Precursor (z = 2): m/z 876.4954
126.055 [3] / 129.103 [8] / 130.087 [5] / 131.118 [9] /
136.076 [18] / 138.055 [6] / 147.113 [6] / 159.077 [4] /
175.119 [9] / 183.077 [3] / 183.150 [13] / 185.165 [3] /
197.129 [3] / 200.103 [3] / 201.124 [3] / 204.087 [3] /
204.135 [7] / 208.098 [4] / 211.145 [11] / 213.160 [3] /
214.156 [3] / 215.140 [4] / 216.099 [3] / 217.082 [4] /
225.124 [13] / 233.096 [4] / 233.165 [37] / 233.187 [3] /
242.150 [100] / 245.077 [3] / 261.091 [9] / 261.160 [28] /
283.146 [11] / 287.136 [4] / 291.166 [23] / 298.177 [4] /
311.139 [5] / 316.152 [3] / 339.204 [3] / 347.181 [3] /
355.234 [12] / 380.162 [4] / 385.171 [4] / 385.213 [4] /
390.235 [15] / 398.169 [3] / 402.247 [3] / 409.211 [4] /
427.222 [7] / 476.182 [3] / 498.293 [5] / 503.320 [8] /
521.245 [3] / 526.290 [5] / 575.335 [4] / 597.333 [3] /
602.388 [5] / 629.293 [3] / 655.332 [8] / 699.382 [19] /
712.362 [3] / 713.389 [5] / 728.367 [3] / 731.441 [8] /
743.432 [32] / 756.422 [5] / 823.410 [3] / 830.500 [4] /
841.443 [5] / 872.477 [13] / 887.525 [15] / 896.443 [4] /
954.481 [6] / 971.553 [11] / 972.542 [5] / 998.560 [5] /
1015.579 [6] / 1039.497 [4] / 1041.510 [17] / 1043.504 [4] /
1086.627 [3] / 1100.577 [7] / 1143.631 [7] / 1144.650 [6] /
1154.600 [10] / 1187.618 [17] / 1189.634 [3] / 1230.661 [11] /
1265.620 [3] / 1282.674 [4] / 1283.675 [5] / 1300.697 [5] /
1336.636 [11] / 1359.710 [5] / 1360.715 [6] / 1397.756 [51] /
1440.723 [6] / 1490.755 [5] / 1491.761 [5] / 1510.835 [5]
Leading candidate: IQIPLSEVEPASEIVK 99%
Mods: none | Formula: C79H134N18O26 | Calculated mass: 1750.9717 Da | Explained intensity: 42% | Bonds covered: 10 of 15 | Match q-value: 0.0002 | Observed mass: 1750.976 Da | Order not shown by the fragments: I1-Q2, P10-A11, S12-V15
Fragment ions: {"b(2)": 242.15, "y(13)": 1397.76, "y(7)": 743.43, "y(13)^2": 699.38, "y(11)": 1187.62, "y(8)": 872.48, "b(2)-NH3": 225.12, "b(3)": 355.23, "y(9)": 971.55, "y(1)-H2O": 129.10, "int PLSEVE": 655.33, "int PLSE": 427.22, "y(10)": 1100.58, "y(1)": 147.11, "y(14)": 1510.84, "y(1)-NH3": 130.09, "y(12)": 1300.70, "int PLSEV": 526.29, "y(12)-NH3": 1283.68, "y(5)": 575.34, "y(12)-H2O": 1282.67, "int PLS": 298.18, "int EPAS": 385.17, "int SEV": 316.15, "a(2)": 214.16, "int QIP": 339.20}
Probable second peptide in the scan: FIMESGAQGVEVIVSGK, 2+, precursor 875.96. Ions: y(2) 204.14, b(2) 261.16, y(3) 291.17, y(4) 390.24, y(5) 503.32, b(4) 521.25, y(6) 602.39, y(8) 830.50, y(9) 887.53, y(10) 1015.58, y(12) 1143.63, y(14) 1359.71, y(15) 1490.76

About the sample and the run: Digested with trypsin. How were the ions fragmented? By HCD.